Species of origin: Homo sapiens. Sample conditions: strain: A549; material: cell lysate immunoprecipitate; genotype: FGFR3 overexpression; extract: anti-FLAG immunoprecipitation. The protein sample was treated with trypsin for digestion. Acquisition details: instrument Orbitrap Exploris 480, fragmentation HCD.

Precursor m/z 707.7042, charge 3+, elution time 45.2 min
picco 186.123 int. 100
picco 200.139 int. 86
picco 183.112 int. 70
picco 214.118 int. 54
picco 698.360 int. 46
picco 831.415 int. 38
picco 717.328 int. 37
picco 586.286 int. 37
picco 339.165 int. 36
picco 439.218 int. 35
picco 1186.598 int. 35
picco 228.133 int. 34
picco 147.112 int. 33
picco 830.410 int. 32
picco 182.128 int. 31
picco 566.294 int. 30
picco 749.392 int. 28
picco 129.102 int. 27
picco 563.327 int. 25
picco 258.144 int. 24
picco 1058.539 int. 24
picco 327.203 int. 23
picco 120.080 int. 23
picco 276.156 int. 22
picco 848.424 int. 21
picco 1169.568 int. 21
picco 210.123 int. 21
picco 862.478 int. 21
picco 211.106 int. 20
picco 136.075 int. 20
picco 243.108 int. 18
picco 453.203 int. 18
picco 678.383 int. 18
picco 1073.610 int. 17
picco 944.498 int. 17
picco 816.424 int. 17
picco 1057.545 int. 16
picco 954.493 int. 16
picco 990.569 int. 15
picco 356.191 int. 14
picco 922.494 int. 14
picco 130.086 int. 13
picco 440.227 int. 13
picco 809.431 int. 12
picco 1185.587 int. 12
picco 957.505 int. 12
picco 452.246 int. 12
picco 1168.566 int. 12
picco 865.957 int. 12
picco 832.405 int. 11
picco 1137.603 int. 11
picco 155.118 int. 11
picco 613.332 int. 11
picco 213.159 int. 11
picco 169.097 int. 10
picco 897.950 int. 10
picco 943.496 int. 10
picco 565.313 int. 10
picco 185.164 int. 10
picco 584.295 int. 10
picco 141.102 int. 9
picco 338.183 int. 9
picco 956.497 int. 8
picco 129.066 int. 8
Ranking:
* NVLVTEDNVM[+15.9949]KIADFGLAR (0.90)
Modifications: oxidation on M10
Calculated mass: 2120.0936 Da
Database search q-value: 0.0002
Neutral mass: 2120.091 Da
Ions assigned: 120.080 is Imm-F, 186.123 is a_2, 214.118 is b_2, 327.203 is b_3, 563.327 is y_5, 749.392 is y_7, 816.424 is y_15-CH4SO++, 848.424 is y_15++, 862.478 is y_8, 865.957 is y_16-CH4SO++, 897.950 is y_16++, 922.494 is y_17-CH4SO++, 954.493 is y_17++, 990.569 is y_9, 1073.610 is y_10-CH4SO, 1137.603 is y_10
Probably co-isolated: QVQNLLMFYEK, 2+, precursor 706.86. Ions: 147.112 is y_1, 228.133 is b_2, 276.156 is y_2, 356.191 is b_3, 439.218 is y_3, 586.286 is y_4, 717.328 is y_5, 830.410 is y_6, 943.496 is y_7, 1185.587 is y_9